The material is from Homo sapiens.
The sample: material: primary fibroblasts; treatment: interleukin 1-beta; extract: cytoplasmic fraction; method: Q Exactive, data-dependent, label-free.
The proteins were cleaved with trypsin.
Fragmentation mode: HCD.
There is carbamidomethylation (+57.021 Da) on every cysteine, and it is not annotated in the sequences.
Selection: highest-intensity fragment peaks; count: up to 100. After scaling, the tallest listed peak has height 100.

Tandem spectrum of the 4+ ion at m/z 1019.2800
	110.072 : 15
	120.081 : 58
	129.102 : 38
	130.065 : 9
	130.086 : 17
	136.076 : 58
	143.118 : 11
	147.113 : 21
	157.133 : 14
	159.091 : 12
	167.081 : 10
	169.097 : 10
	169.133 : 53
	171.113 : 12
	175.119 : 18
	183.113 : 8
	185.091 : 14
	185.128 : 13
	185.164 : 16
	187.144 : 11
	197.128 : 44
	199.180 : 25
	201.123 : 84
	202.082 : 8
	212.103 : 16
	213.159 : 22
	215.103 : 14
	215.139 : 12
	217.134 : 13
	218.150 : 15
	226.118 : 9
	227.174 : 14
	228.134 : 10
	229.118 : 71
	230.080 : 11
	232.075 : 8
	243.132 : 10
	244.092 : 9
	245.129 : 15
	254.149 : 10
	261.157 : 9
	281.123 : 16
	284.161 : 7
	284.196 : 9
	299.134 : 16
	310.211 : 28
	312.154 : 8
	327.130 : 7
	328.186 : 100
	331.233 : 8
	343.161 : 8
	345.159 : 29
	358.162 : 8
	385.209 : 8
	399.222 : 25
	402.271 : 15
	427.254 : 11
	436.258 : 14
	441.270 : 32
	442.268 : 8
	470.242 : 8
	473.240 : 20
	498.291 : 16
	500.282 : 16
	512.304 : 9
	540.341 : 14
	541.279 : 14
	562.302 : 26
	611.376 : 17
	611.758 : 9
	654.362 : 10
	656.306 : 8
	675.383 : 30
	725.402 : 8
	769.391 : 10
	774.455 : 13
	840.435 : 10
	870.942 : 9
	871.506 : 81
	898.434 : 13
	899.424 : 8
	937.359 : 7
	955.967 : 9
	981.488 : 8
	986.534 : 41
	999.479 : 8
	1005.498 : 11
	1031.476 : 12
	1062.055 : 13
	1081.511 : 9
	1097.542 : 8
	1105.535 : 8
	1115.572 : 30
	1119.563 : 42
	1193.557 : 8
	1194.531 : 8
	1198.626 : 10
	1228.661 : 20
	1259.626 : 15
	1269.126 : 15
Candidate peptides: {"DIVLVAYSALGSHREEPWVDPN[+0.9840]SPVLLEDPVLCALAK": "85%", "DIVLVAYSALGSHREEPWVDPNSPVLLEDPVLCALAK via the M+1 peak": "10%"}
Modifications: deamidation on N22 | Monoisotopic mass: 4073.0820 Da | Mass error: +2.2 ppm | Matched intensity: 68% | Bond coverage: 19 of 36 | Observed mass: 4073.091 Da
Matched peaks for the leading candidate:
mz,ion
328.186,b3
201.123,a2
871.506,y8
229.118,b2
136.076,imm Y
169.133,internal-PV-CO
197.128,internal-PV
1119.563,b20++
986.534,y9
129.102,y1-H2O
441.270,b4
1115.572,y10
675.383,y6
345.159,internal-LCA
310.211,internal-PVL
562.302,y5
199.180,internal-LL-CO
213.159,internal-IV
147.113,y1
1228.661,y11
611.376,b6
130.086,y1-NH3
185.164,internal-IV-CO
218.150,y2
402.271,y4
110.072,imm H
1269.126,b23++
227.174,internal-LL
185.091,internal-SP
540.341,b5
215.103,internal-VD
157.133,internal-AL-CO
436.258,y8++
541.279,internal-PVLCA
1062.055,b19++
185.128,internal-AL
159.091,imm W
171.113,internal-VA
215.139,internal-LE-CO
143.118,internal-VA-CO
243.132,internal-LE
167.081,internal-SP-H2O
654.362,internal-PVLCAL
870.942,b16++
284.196,internal-LVA
312.154,internal-VDP
470.242,internal-PVLC
232.075,internal-CA
358.162,internal-LED
331.233,y3
284.161,internal-SPV